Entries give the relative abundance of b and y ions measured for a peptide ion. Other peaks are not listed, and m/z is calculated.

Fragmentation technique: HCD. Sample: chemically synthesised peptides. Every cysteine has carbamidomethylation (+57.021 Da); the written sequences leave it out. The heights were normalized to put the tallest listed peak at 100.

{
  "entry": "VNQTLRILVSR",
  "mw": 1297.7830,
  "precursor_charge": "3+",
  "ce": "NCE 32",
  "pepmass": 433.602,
  "peaks": [[175.119,9,"y1"],[214.119,5,"b2"],[262.151,4,"y2"],[342.177,1,"b3"],[356.709,1,"b6^2"],[361.219,9,"y3"],[372.248,4,"y6^2"],[413.251,1,"b7^2"],[428.790,10,"y7^2"],[474.303,6,"y4"],[479.314,21,"y8^2"],[543.343,46,"y9^2"],[587.388,7,"y5"],[600.365,100,"y10^2"],[825.494,1,"b7"],[938.578,1,"b8"]]
}

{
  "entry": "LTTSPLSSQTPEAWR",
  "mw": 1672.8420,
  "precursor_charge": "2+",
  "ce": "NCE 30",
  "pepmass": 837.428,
  "peaks": [[175.119,11,"y1"],[215.139,24,"b2"],[316.187,3,"b3"],[361.198,8,"y2"],[403.219,7,"b4"],[432.235,12,"y3"],[500.271,5,"b5"],[561.278,2,"y4"],[613.356,3,"b6"],[636.323,88,"y11^2"],[658.331,55,"y5"],[679.839,15,"y12^2"],[730.362,1,"y13^2"],[759.378,32,"y6"],[887.437,21,"y7"],[915.478,1,"b9"],[974.469,44,"y8"],[1016.526,2,"b10"],[1061.501,71,"y9"],[1174.585,17,"y10"],[1271.638,100,"y11"],[1358.670,14,"y12"],[1459.718,10,"y13"]]
}

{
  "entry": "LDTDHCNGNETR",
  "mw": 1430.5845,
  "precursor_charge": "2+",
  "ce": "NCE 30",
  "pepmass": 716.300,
  "peaks": [[175.119,8,"y1"],[229.118,16,"b2"],[276.167,54,"y2"],[494.207,94,"y8^2"],[551.720,19,"y9^2"],[576.274,15,"y5"],[582.252,18,"b5"],[602.244,100,"y10^2"],[659.757,44,"y11^2"],[690.317,43,"y6"],[742.282,14,"b6"],[850.347,88,"y7"],[987.406,27,"y8"],[1102.433,8,"y9"],[1156.432,15,"b10"]]
}

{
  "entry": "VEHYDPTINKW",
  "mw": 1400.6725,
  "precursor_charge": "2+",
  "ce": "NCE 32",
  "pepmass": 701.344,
  "peaks": [[205.097,12,"y1"],[229.118,5,"b2"],[333.192,42,"y2"],[366.177,78,"b3"],[447.235,25,"y3"],[529.241,21,"b4"],[560.319,5,"y4"],[587.288,39,"y9^2"],[644.267,100,"b5"],[651.809,6,"y10^2"],[661.367,5,"y5"],[758.420,47,"y6"],[842.368,33,"b7"],[873.446,14,"y7"],[955.452,30,"b8"],[1036.510,16,"y8"],[1069.495,27,"b9"],[1173.569,6,"y9"]]
}

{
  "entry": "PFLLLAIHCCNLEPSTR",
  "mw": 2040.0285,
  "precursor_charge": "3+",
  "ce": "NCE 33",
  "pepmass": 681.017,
  "peaks": [[175.119,34,"y1"],[230.629,12,"y4^2"],[245.128,100,"b2"],[276.167,10,"y2"],[358.213,58,"b3"],[363.199,44,"y3"],[460.251,82,"y4"],[471.297,11,"b4"],[589.294,15,"y5"],[637.274,59,"y10^2"],[693.816,33,"y11^2"],[702.378,19,"y6"],[726.878,10,"b12^2"],[729.335,27,"y12^2"],[785.877,43,"y13^2"],[816.421,23,"y7"],[842.419,62,"y14^2"],[898.961,59,"y15^2"],[972.495,42,"y16^2"],[976.452,21,"y8"],[1136.482,36,"y9"],[1273.541,42,"y10"]]
}

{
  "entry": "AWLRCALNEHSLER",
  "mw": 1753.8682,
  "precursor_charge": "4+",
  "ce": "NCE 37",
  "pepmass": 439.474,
  "peaks": [[175.119,36,"y1"],[258.124,15,"b2"],[304.162,9,"y2"],[321.172,22,"y5^2"],[417.246,19,"y3"],[442.715,1,"y7^2"],[462.230,2,"y11^3"],[499.925,12,"y12^3"],[504.278,100,"y4"],[561.951,3,"y13^3"],[641.337,38,"y5"],[687.340,9,"b5"],[749.383,2,"y12^2"],[770.379,11,"y6"],[884.422,13,"y7"]]
}

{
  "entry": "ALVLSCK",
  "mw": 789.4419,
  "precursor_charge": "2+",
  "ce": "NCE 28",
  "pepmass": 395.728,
  "peaks": [[147.113,4,"y1"],[185.128,50,"b2"],[254.133,1,"y4^2"],[284.197,9,"b3"],[303.668,5,"y5^2"],[307.143,18,"y2"],[360.210,1,"y6^2"],[394.175,50,"y3"],[397.281,1,"b4"],[507.260,65,"y4"],[606.328,100,"y5"],[719.412,5,"y6"]]
}

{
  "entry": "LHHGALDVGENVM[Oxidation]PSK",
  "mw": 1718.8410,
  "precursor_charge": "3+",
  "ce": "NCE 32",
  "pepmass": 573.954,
  "peaks": [[147.113,51,"y1"],[234.145,8,"y2"],[251.150,39,"b2"],[315.180,10,"b6^2"],[331.198,100,"y3"],[372.693,96,"b7^2"],[388.209,18,"b3"],[422.227,21,"b8^2"],[445.231,6,"b4"],[450.738,18,"b9^2"],[478.233,40,"y4"],[515.259,9,"b10^2"],[516.268,34,"b5"],[577.301,21,"y5"],[621.815,8,"b12^2"],[629.352,20,"b6"],[638.316,11,"y12^2"],[691.344,45,"y6"],[735.356,9,"y14^2"],[744.379,87,"b7"],[803.886,10,"y15^2"],[820.387,18,"y7"],[877.408,54,"y8"],[900.469,17,"b9"]]
}

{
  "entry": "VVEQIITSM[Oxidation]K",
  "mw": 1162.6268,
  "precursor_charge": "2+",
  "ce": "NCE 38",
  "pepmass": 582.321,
  "peaks": [[147.113,21,"y1"],[199.144,92,"b2"],[294.148,34,"y2"],[298.160,3,"y5^2"],[328.187,16,"b3"],[381.180,64,"y3"],[456.245,10,"b4"],[482.228,100,"y4"],[569.329,3,"b5"],[595.312,63,"y5"],[708.396,30,"y6"],[836.455,10,"y7"],[965.497,20,"y8"],[1064.566,4,"y9"]]
}

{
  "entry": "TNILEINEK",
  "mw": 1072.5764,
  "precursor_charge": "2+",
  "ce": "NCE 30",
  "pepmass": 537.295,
  "peaks": [[147.113,12,"y1"],[216.098,100,"b2"],[276.155,4,"y2"],[329.182,20,"b3"],[390.198,15,"y3"],[503.282,22,"y4"],[571.309,4,"b5"],[632.325,57,"y5"],[745.409,74,"y6"],[858.493,37,"y7"],[972.536,4,"y8"]]
}

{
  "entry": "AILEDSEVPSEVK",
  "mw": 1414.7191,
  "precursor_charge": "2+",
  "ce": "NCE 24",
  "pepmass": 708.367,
  "peaks": [[147.113,6,"y1"],[185.128,56,"b2"],[246.181,8,"y2"],[298.213,28,"b3"],[375.224,2,"y3"],[427.255,12,"b4"],[462.256,3,"y4"],[495.243,1,"y9^2"],[542.282,8,"b5"],[559.309,100,"y5"],[559.764,2,"y10^2"],[616.306,39,"y11^2"],[629.314,4,"b6"],[658.377,25,"y6"],[672.848,3,"y12^2"],[758.357,8,"b7"],[787.420,14,"y7"],[857.425,12,"b8"],[874.452,25,"y8"],[954.478,1,"b9"],[989.479,58,"y9"],[1041.510,1,"b10"],[1118.521,48,"y10"],[1170.552,1,"b11"],[1231.605,38,"y11"],[1269.621,1,"b12"]]
}